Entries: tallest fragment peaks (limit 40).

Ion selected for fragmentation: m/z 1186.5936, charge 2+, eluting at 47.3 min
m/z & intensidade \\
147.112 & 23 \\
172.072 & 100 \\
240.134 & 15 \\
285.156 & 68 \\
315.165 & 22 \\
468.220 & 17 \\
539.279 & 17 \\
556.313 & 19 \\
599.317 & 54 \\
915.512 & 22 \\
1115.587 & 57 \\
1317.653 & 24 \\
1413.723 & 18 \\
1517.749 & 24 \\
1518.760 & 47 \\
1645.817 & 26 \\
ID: [Carbamyl]-QISNLQQSISDAEQRGENALK
Reliability: 0.40
Could also be: another sequence or form (0.60)
Measured neutral mass: 2371.173 Da
Fragment ions: {"147.112": "y1", "172.072": "b1", "285.156": "b2", "315.165": "internal ISN", "468.220": "b4-H2O", "556.313": "y5-H2O", "599.317": "b5", "915.512": "y8", "1115.587": "y10", "1317.653": "y12", "1413.723": "y13-NH3", "1517.749": "y14", "1645.817": "y15"}

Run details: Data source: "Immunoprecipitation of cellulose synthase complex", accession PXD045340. The origin of the sample is Arabidopsis thaliana. Conditions of this sample: material: seedlings; genotype: expressing LTi6b-GFP; treatment: control bait LTi6b-GFP; time: 10 days old; extract: GFP-Trap immunoprecipitation, on-bead trypsin digest. Digest: trypsin. Acquisition: HCD on Q Exactive.